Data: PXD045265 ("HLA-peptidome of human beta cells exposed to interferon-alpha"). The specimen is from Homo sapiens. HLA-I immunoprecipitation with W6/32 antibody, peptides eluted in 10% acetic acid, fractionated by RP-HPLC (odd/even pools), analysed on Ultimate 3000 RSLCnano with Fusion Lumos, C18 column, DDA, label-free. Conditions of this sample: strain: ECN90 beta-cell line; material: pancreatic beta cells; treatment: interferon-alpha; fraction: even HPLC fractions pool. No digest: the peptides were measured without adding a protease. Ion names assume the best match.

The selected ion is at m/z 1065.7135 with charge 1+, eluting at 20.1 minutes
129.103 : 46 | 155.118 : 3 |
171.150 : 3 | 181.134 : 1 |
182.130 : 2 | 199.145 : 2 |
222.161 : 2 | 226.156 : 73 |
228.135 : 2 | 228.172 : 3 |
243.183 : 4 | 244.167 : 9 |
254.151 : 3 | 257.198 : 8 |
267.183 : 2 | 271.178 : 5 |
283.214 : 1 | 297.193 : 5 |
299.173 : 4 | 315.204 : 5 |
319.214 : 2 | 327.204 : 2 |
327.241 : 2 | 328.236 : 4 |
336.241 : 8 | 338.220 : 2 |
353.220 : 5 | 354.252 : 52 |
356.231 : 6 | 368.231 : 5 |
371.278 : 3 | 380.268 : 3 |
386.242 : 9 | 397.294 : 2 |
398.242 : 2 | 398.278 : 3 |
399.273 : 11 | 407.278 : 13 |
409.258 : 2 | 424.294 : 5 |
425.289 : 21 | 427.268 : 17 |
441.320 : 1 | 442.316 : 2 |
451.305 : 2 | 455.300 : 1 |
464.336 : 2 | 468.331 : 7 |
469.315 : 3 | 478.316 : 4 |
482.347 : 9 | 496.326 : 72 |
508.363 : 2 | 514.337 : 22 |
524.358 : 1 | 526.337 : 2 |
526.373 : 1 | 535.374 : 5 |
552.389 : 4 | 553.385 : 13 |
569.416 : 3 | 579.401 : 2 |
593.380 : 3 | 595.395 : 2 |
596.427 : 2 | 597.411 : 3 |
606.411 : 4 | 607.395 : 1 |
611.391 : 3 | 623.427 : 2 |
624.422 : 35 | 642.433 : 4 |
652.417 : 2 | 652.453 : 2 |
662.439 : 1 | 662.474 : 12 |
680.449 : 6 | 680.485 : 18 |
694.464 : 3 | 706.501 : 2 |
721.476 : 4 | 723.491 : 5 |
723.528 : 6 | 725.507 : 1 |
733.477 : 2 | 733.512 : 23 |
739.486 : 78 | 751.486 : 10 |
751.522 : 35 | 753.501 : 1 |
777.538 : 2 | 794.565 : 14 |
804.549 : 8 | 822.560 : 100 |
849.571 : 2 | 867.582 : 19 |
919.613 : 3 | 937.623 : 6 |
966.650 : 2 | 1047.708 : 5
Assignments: 129.103 = y1-18, 171.150 = a2, 199.145 = b2, 226.156 = y2-18, 244.167 = y2, 271.178 = int KAA, 297.193 = y3-18, 315.204 = y3, 327.241 = b3, 328.236 = int KKA, 354.252 = int KPK, 368.231 = y4-18, 386.242 = y4, 399.273 = int KKAA, 424.294 = b4, 425.289 = int PKKA, 482.347 = int KPKK, 496.326 = int PKKAA, 514.337 = y5, 552.389 = b5, 593.380 = int PKKAAP, 642.433 = y6, 662.474 = b6-18, 680.485 = b6, 723.528 = a7, 733.512 = b7-18, 739.486 = y7, 751.522 = b7, 794.565 = a8, 804.549 = b8-18, 822.560 = b8, 867.582 = y8, 919.613 = b9, 966.650 = y9, 1047.708 = prec-18
Proposed peptides:
- VVKPKKAAPK - 0.99
Modifications: none
Molecular formula: C50H92N14O11
Monoisotopic mass: 1064.7070 Da
Bond coverage: 9 of 9
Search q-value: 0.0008
Protein: Histone H1.2 (H1-2, P16403)
Protein's organism: Homo sapiens
Measured neutral mass: 1064.706 Da
Residues whose order the peaks leave open: none